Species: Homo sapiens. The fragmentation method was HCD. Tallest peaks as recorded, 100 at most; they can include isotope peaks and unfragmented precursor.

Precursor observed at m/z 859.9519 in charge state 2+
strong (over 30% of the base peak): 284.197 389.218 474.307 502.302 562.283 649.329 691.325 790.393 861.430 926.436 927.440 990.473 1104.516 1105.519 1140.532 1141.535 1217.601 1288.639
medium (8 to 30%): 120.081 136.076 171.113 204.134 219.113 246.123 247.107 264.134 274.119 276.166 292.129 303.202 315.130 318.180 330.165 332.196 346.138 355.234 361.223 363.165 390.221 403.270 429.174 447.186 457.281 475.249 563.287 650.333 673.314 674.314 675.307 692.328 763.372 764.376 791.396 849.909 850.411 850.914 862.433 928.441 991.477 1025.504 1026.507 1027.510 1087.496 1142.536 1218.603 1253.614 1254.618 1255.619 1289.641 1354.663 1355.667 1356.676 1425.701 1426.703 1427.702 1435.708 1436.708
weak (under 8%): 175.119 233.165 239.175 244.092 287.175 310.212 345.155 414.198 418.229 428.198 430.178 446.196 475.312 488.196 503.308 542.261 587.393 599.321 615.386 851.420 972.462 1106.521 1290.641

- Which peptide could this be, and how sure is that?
  1. LGIFAINEAVESGDVGK - 0.99

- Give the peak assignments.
  immonium F at 120.081 | b2 at 171.113 | y2 at 204.134 | b3 at 284.197 | y3 at 303.202 | internal NEA at 315.130 | internal GIF at 318.180 | internal IFA at 332.196 | internal GIFA at 389.218 | internal GIFA+i at 390.221 | internal NEAV at 414.198 | y4 at 418.229 | a5 at 474.307 | y5 at 475.249 | a5+i at 475.312 | b5 at 502.302 | b5+i at 503.308 | y6 at 562.283 | y6+i at 563.287 | a6 at 587.393 | b6 at 615.386 | y7-18 at 673.314 | y7 at 691.325 | y7+i at 692.328 | y8 at 790.393 | y8+i at 791.396 | y10-18 at 972.462 | y10 at 990.473 | y10+i at 991.477 | y11-17 at 1087.496 | y11 at 1104.516 | y11+i at 1105.519 | y11+2i at 1106.521 | y12 at 1217.601 | y12+i at 1218.603 | y13 at 1288.639 | y13+i at 1289.641 | y13+2i at 1290.641 | y14 at 1435.708 | y14+i at 1436.708

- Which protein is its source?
  Ras GTPase-activating-like protein IQGAP1 (IQGAP1, P46940), residues 625 to 641.

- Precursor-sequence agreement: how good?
  The calculated m/z is 859.9516, so the error is +0.3 ppm.

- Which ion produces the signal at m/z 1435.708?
  You are looking at y14 at m/z 1435.708, which corresponds to the last 14 residues (FAINEAVESGDVGK), charge 1+.

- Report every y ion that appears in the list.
  y2, y3, y4, y5, y6, y7, y8, y10, y11, y12, y13 and y14.